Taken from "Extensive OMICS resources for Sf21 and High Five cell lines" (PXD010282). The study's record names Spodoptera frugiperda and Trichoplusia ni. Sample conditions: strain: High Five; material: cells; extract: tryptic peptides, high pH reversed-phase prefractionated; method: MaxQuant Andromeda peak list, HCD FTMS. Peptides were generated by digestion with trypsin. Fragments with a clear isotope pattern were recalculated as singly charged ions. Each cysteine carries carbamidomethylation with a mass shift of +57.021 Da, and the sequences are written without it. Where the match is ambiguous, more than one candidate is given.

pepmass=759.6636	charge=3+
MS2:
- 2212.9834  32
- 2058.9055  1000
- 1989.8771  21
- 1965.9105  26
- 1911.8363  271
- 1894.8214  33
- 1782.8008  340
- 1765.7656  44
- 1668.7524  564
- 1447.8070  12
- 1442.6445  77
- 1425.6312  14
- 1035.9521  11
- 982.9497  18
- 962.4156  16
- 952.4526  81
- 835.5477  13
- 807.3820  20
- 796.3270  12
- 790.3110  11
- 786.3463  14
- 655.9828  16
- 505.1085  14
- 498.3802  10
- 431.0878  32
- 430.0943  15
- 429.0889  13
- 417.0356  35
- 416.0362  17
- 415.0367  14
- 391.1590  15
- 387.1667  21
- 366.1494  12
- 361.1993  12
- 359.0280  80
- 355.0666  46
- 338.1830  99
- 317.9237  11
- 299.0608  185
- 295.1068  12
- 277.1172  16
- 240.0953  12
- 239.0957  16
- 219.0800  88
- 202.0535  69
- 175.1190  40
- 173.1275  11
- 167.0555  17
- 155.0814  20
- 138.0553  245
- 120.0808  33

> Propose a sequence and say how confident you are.
AM[Oxidation]FENPEFEVDREAEEYR
Confidence in the match: 99%

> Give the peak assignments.
120.0808 = Imm-F | 155.0814 = b2-CH4SO | 175.1190 = y1 | 219.0800 = b2 | 277.1172 = internal FE | 338.1830 = y2 | 366.1494 = b3 | 391.1590 = internal FEN | 786.3463 = y12^2 | 952.4526 = y7 | 1425.6312 = y11-NH3 | 1442.6445 = y11 | 1668.7524 = y13 | 1765.7656 = y14-NH3 | 1782.8008 = y14 | 1894.8214 = y15-NH3 | 1911.8363 = y15 | 2058.9055 = y16

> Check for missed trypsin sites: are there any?
missed=1; after R12.

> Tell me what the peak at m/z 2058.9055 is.
You are looking at y16 at m/z 2058.9055, which corresponds to the last 16 residues (FENPEFEVDREAEEYR), charge 1+.

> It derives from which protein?
Nucleolar protein 10 (LOC113501403, A0A7E5WCF9, Trichoplusia ni), residues 481 to 498.